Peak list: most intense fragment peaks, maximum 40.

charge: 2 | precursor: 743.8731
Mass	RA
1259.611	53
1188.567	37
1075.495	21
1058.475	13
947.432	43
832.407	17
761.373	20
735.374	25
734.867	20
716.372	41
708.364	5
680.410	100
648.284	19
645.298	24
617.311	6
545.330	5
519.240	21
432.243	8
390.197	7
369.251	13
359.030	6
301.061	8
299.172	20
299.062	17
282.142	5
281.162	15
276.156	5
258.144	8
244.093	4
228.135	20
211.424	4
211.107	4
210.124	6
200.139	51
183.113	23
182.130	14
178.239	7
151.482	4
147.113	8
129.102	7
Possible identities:
- QVALQDALEENEK (confident, 99%)
Formula: C62H103N17O25
Precursor mass error: +0.4 ppm
Share of listed intensity explained: 62%
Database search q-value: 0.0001
Protein's organism: Trichoplusia ni
Peak assignments: y11 (1259.611), a2 (200.139), y8 (947.432), y10 (1188.567), prec-H2O^2 M+1 (735.374), y9 (1075.495), y4 (519.240), b3 (299.172), prec-H2O^2 (734.867), y6 (761.373), b2 (228.135), y5 (648.284), y7 (832.407), b3-H2O (281.162), y9-NH3 (1058.475), y1 (147.113), y2-H2O (258.144), y1-H2O (129.102), y3 (390.197), b2-H2O (210.124), b7-H2O (708.364), b3-NH3 (282.142), y2 (276.156), internal QD (244.093), b2-NH3 (211.107)

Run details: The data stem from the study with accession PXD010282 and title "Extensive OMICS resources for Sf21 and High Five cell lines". The study covers Spodoptera frugiperda and Trichoplusia ni. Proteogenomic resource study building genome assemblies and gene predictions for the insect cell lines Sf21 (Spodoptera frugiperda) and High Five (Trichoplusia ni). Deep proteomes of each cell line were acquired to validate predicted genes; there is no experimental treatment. The sample: strain: High Five; material: cells; extract: tryptic peptides, high pH reversed-phase prefractionated; method: MaxQuant Andromeda peak list, HCD FTMS. Proteolysis: trypsin. Charge deconvolution was applied to those fragments whose charge was readable.